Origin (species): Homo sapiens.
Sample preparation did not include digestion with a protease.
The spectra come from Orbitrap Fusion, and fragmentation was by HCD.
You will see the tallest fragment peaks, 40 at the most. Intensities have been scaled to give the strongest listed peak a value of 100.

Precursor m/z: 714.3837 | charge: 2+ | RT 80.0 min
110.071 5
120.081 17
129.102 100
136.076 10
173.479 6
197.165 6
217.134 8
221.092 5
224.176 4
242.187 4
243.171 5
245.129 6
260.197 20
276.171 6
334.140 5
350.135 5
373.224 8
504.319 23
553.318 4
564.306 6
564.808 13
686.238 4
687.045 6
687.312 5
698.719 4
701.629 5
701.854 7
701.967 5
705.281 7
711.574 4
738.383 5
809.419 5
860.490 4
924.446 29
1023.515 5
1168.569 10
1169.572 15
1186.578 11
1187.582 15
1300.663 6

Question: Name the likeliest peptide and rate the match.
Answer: KLYGEFADPFKL
Confidence: 99%

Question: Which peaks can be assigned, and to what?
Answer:
y2 260.197
y4 504.319
y9 1023.515
y10 1186.578
b2 242.187
b6 738.383
b7 809.419
b8 924.446
b10 1168.569
y2-NH3 243.171
b2-H2O 224.176
internal GEF 334.140
internal YGE 350.135
internal PFK 373.224
F immonium 120.081
Y immonium 136.076
y10+i 1187.582